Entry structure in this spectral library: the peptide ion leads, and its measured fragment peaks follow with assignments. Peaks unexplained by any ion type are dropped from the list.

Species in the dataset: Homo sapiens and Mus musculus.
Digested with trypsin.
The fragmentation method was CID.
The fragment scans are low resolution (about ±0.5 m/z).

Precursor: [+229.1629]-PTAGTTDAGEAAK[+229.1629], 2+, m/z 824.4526
376.17 (1905) (y1+)
377.23 (701) (y1+ 13C)
410.19 (823) (b2-H2O+)
428.03 (1016) (b2+)
447.28 (1611) (y2+)
499.15 (2076) (b3+)
500.01 (613) (b3+ 13C)
518.38 (4345) (y3+)
519.40 (712) (y3+ 13C)
556.32 (1728) (b4+)
704.42 (2024) (y5+)
705.54 (491) (y5+ 13C)
775.41 (9999) (y6+)
816.19 (3340) (p-NH3++)
873.35 (9403) (b7+)
874.33 (2951) (b7+ 13C)
890.43 (1345) (y7+)
944.34 (545) (b8+)
991.35 (1722) (y8+)
992.41 (771) (y8+ 13C)
1130.32 (3449) (b10+)
1131.35 (1099) (b10+ 13C)
1149.46 (3181) (y10+)
1150.57 (2453) (y10+ 13C)
1201.34 (916) (b11+)
1220.35 (969) (y11+)
1221.51 (477) (y11+ 13C)
1272.32 (1422) (b12+)
1273.29 (904) (b12+ 13C)
Confidence: confident, 99%